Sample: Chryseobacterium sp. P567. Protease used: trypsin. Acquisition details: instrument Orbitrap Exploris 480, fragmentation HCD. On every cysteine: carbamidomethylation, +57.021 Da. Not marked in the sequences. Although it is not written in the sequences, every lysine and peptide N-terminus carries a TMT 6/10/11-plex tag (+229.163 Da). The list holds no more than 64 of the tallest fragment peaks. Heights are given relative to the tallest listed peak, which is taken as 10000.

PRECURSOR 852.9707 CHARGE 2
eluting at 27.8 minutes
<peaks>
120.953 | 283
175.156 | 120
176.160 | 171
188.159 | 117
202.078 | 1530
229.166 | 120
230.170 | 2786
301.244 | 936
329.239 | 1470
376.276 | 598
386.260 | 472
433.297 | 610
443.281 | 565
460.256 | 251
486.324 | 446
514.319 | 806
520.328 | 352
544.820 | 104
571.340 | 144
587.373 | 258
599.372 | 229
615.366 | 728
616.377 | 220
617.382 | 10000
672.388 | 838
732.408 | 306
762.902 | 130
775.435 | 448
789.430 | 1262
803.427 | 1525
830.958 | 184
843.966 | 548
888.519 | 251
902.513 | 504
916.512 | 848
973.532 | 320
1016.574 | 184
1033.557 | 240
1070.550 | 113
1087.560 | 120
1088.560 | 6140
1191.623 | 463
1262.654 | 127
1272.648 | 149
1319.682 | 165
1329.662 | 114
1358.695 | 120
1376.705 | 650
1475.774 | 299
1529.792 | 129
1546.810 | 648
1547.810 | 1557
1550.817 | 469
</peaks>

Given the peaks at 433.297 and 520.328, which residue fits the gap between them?
The spacing comes out at 87.031. That corresponds to serine (S), residue mass 87.032.

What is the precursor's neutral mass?
1703.927 Da, obtained as 2 × (m/z − 1.00728).

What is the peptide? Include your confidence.
VGGATGMIGDPSGK
P(correct): 99%

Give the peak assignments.
ion	m/z
intact tag	230.170
a1	301.244
b1	329.239
y1	376.276
b2	386.260
y2	433.297
b3	443.281
a4	486.324
b4	514.319
y3	520.328
a5	587.373
y4-H2O	599.372
b5	615.366
y4	617.382
b6	672.388
y5	732.408
a7	775.435
y6	789.430
b7	803.427
parent-H2O(2+)	843.966
a8	888.519
y7	902.513
b8	916.512
b9	973.532
y8	1033.557
b10-H2O	1070.550
b10	1088.560
y10	1191.623
y11	1262.654
b12	1272.648
y12	1319.682
b13	1329.662
y13-H2O	1358.695
y13	1376.705

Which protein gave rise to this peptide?
Tyrosine--tRNA ligase (tyrS, A0A1Z3VXB2, Chryseobacterium indologenes), residues 68 to 81; the same sequence is also encoded elsewhere (other genes: 1).